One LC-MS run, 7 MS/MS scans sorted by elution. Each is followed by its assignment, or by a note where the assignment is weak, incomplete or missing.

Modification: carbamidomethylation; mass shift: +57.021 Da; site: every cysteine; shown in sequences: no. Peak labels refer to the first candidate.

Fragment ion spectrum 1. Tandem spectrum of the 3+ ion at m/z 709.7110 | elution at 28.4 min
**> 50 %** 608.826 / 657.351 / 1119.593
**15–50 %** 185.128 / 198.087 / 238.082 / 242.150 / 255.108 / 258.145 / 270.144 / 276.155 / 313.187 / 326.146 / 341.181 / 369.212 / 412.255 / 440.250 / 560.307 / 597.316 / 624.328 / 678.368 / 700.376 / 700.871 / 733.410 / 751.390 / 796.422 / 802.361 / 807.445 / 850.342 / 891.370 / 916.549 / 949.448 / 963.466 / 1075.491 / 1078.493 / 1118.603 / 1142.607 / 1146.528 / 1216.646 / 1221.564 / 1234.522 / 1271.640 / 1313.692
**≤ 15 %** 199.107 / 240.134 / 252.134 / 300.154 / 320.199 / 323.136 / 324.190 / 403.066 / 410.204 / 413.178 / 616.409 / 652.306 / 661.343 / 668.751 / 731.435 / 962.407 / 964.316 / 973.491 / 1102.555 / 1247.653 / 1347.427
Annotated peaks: 807.445 y7, 1119.593 y10, 1216.646 y11, 608.826 y11²⁺, 1313.692 y12, 657.351 y12²⁺, 700.871 y13²⁺, 270.144 b3, 341.181 b4, 440.250 b5, 1102.555 y10-NH3, 252.134 b3-H2O, 796.422 b9-H2O, 242.150 a3, 313.187 a4, 412.255 a5, 369.212 int(PTAV), 410.204 int(PPSQ), 661.343 int(PHNQAL)
Assignment: APTAVISSSPPPSQPHNQALK (highly likely)
PTMs: none
Share of listed intensity explained: 40%

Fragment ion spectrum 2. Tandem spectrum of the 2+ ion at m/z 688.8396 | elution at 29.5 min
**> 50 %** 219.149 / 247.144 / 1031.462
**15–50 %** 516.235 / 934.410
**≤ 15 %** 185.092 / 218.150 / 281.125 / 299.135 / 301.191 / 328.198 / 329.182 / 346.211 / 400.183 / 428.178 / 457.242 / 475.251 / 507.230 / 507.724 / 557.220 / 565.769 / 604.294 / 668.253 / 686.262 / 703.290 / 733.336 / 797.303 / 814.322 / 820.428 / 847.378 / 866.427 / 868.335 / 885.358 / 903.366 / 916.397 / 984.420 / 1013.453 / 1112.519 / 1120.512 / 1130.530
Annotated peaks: 218.150 y2, 475.251 y4, 604.294 y5, 733.336 y6, 847.378 y7, 934.410 y8, 516.235 y9²⁺, 1130.530 y10, 565.769 y10²⁺, 247.144 b2, 346.211 b3, 1031.462 b9, 329.182 y3-NH3, 457.242 y4-H2O, 916.397 y8-H2O, 507.230 y9-H2O²⁺, 507.724 y9-NH3²⁺, 1112.519 y10-H2O, 328.198 b3-H2O, 1013.453 b9-H2O, 219.149 a2, 185.092 int(PS), 281.125 int(PSN-H2O), 299.135 int(PSN), 428.178 int(PSNE), 557.220 int(PSNEE), 686.262 int(PSNEEE)
Assignment: FVVPSNEEEQAK (almost certain)
PTMs: none
Share of listed intensity explained: 94%

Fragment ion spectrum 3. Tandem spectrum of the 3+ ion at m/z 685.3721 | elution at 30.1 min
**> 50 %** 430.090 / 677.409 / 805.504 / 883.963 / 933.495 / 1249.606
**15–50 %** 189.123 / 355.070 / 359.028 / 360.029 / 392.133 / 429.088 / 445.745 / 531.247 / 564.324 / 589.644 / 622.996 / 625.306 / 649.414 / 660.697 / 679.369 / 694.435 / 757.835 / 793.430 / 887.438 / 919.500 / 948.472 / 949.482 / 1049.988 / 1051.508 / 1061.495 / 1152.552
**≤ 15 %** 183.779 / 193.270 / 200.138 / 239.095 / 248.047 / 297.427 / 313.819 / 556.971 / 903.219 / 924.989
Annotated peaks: 189.123 y2, 1051.508 y9, 1152.552 y10, 1249.606 y11, 625.306 y11²⁺, 564.324 b5, 677.409 b6, 805.504 b7, 883.963 b15²⁺, 933.495 b16²⁺, 924.989 b16-NH3²⁺, 649.414 a6, 679.369 precursor-H2O³⁺
Assignment: RPNPVLKPTGYEREEVIG (highly likely)
PTMs: none
Share of listed intensity explained: 47%

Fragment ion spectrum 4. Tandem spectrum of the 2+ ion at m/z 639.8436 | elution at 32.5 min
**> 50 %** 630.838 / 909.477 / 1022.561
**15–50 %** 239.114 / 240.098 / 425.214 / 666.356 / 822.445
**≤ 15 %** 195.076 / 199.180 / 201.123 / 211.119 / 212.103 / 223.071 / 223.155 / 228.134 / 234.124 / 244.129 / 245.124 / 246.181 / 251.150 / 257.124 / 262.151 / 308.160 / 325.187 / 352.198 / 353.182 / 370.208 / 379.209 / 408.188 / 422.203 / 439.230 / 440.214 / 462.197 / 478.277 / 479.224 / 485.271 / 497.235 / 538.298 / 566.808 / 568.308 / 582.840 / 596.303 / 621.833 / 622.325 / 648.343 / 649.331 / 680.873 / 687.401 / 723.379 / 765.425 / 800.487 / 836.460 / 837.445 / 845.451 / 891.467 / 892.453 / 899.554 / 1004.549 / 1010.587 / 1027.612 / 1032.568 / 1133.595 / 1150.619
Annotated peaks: 262.151 y2, 425.214 y3, 538.298 y4, 666.356 y5, 765.425 y6, 822.445 y7, 909.477 y8, 1022.561 y9, 1150.619 y10, 257.124 b2, 370.208 b3, 245.124 y2-NH3, 408.188 y3-NH3, 648.343 y5-H2O, 649.331 y5-NH3, 891.467 y8-H2O, 892.453 y8-NH3, 1004.549 y9-H2O, 1133.595 y10-NH3, 566.808 y10-H2O²⁺, 239.114 b2-H2O, 240.098 b2-NH3, 352.198 b3-H2O, 353.182 b3-NH3, 439.230 b4-H2O, 440.214 b4-NH3, 497.235 b5-NH3, 596.303 b6-NH3, 723.379 b7-H2O, 836.460 b8-H2O, 837.445 b8-NH3, 630.838 precursor-H2O²⁺, 201.123 int(LS), 228.134 int(VQ), 244.129 int(SGV)
Assignment: QQLSGVQLYSR (almost certain)
PTMs: none
Share of listed intensity explained: 81%
Probably mixed in: IHQVIGAVVDVK/2 at m/z 639.38, with 246.181 y2, 251.150 b2, 379.209 b3, 478.277 b4, 687.401 y7, 800.487 y8, 899.554 y9, 1027.612 y10

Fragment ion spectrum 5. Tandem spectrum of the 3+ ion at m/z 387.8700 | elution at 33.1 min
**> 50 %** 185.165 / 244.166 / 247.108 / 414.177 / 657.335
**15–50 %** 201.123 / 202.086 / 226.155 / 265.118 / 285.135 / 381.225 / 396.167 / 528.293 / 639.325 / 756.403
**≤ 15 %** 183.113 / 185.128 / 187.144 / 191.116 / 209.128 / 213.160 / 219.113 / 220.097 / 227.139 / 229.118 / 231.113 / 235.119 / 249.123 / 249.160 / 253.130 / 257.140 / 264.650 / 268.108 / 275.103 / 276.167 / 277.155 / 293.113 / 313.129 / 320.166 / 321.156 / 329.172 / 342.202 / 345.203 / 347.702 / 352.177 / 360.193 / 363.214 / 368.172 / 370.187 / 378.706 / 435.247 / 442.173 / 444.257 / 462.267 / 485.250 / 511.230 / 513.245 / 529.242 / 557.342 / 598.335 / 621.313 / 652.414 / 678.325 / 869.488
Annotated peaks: 244.166 y2, 381.225 y3, 191.116 y3²⁺, 528.293 y4, 264.650 y4²⁺, 657.335 y5, 329.172 y5²⁺, 756.403 y6, 378.706 y6²⁺, 869.488 y7, 435.247 y7²⁺, 293.113 b2, 226.155 y2-H2O, 227.139 y2-NH3, 363.214 y3-H2O, 639.325 y5-H2O, 320.166 y5-H2O²⁺, 275.103 b2-H2O, 265.118 a2, 185.165 int(LV-CO), 201.123 int(VE-CO), 213.160 int(LV), 229.118 int(VE), 235.119 int(HP), 249.160 int(YL-CO), 257.140 int(FH-CO), 277.155 int(YL), 285.135 int(FH), 342.202 int(LVE), 396.167 int(EFH-H2O), 414.177 int(EFH), 511.230 int(EFHP), 513.245 int(VEFH)
Assignment: EYLVEFHPK (almost certain)
PTMs: none
Share of listed intensity explained: 75%

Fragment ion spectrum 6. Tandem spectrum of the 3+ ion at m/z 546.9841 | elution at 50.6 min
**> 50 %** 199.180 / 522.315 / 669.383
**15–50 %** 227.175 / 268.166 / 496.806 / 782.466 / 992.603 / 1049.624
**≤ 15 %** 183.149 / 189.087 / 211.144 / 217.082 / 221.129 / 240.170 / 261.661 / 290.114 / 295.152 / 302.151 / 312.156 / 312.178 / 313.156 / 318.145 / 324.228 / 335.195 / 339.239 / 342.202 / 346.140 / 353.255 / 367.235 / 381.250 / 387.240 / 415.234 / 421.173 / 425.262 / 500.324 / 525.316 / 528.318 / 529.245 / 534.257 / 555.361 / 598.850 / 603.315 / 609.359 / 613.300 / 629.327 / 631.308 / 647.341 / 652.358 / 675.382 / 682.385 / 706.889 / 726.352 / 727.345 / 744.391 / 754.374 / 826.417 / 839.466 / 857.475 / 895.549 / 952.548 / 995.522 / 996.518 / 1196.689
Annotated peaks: 312.178 y2, 425.262 y3, 522.315 y4, 261.661 y4²⁺, 669.383 y5, 335.195 y5²⁺, 782.466 y6, 895.549 y7, 992.603 y8, 496.806 y8²⁺, 1049.624 y9, 525.316 y9²⁺, 1196.689 y10, 598.850 y10²⁺, 706.889 y12²⁺, 227.175 b2, 342.202 b3, 647.341 b6, 744.391 b7, 857.475 b8, 295.152 y2-NH3, 652.358 y5-NH3, 629.327 b6-H2O, 839.466 b8-H2O, 952.548 b9-H2O, 199.180 a2, 183.149 int(PL-CO), 189.087 int(DT-CO), 211.144 int(PL), 217.082 int(DT), 268.166 int(GPL), 302.151 int(FGP), 324.228 int(PLI), 381.250 int(GPLI), 415.234 int(FGPL), 421.173 int(DTFG)
Assignment: LLDTFGPLIFPIHR (almost certain)
PTMs: none
Share of listed intensity explained: 84%

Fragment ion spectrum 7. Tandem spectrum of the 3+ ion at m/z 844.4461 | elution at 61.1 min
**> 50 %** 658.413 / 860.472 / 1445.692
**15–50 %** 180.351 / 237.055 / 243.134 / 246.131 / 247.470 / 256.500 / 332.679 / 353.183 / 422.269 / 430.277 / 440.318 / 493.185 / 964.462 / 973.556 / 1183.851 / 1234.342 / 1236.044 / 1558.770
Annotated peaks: 658.413 y6, 860.472 y8, 973.556 y9, 353.183 b3, 1445.692 b12, 1558.770 b13, 243.134 int(LE)
Assignment: [Gln->pyro-Glu]-QQLESYISRVEEIISDPTLSLK (about even)

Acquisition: Taxonomy: Thermochaetoides thermophila. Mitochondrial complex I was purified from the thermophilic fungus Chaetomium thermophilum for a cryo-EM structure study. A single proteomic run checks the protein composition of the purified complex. Purified complex I reduced with TCEP, alkylated with IAA, digested on S-Trap, C18 desalted; nanoLC on 50 cm C18 column, 45 min gradient, Orbitrap Fusion Lumos data-dependent HCD. Sample conditions: material: purified mitochondrial complex I. Peptides were produced with trypsin as the protease. Mass spectrometer Orbitrap Fusion Lumos, fragmentation HCD.